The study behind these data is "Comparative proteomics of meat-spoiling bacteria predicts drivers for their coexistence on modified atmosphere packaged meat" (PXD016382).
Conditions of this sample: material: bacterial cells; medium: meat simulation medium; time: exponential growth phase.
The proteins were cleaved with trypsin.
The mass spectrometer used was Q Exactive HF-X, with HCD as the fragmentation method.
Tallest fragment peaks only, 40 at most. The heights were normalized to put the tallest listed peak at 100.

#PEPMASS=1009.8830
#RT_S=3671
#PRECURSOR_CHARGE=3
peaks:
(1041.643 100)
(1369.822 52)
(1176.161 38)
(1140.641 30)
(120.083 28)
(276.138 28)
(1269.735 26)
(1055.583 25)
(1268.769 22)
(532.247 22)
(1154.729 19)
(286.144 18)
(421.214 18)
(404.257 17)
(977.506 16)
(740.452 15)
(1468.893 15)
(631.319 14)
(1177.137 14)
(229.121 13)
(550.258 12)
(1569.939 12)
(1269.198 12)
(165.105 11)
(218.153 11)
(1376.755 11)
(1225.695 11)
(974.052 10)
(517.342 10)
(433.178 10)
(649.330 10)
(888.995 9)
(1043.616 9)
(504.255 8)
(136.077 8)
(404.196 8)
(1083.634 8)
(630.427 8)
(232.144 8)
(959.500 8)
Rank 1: FQNTSVAGIYAVGDITGHLELTPVAVAAGR (0.90)
Modifications: none
Elemental formula: C135H215N37O42
Mass error: +14.7 ppm
Bonds covered: 11 of 29
Protein: Glutathione reductase (gorA, A0AAW9JQB9)
Protein positions: 290-319
Measured neutral mass: 3026.627 Da
Matched peaks:
120.083: immonium F
136.077: immonium Y
232.144: y2+
276.138: b2+
286.144: int(GDI)
740.452: y8+
888.995: y18++
974.052: y20++
1055.583: y21++
1083.634: y11+
1140.641: y23++
1176.161: y24++
1225.695: y25++
1269.198: y26++
1376.755: y28++